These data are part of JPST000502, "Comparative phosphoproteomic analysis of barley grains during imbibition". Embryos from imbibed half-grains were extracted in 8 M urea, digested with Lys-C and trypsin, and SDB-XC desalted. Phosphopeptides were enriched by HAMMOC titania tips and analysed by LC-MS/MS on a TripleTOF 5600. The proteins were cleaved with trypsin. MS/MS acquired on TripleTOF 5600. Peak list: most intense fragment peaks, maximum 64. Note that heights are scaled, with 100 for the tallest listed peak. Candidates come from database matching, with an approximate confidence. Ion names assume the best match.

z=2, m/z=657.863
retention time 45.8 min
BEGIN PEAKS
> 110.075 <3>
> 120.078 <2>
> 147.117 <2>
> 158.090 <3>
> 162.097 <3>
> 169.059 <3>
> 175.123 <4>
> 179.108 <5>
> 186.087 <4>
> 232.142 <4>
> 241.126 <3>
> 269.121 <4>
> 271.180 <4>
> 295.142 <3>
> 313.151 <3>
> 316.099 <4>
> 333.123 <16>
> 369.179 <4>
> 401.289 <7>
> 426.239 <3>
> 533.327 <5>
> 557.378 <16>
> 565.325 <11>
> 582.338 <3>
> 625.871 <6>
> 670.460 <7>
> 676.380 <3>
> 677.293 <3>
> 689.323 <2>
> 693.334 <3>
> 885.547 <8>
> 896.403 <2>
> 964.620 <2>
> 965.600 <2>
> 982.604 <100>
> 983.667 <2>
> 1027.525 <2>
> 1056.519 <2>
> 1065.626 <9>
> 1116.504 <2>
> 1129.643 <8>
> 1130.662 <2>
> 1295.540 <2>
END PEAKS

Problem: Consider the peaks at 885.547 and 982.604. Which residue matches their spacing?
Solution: The residue mass of proline (P) is 97.053, which matches the gap of 97.057.

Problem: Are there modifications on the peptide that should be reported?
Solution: Yes. On the peptide: oxidation on M3.

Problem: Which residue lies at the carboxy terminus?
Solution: Residue: arginine (R).

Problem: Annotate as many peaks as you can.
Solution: 158.090 (a2), 169.059 (b2-17), 186.087 (b2), 271.180 (y2-17), 295.142 (int PSQ-18), 313.151 (int PSQ), 316.099 (b3-17), 333.123 (b3), 401.289 (y3), 533.327 (y10-64^2), 557.378 (y5), 565.325 (y10^2), 670.460 (y6), 885.547 (y8), 982.604 (y9), 1027.525 (b10), 1129.643 (y10)

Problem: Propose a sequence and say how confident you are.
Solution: GQM[Oxidation]PSQIGVLLR [almost certain, 99%]

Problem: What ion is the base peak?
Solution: The annotation at m/z 982.604 is y9, which stands for the last 9 residues (PSQIGVLLR), charge 1+.

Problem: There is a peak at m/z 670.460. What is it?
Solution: Peak m/z 670.460 -> y6: the last 6 residues (IGVLLR), charge 1+.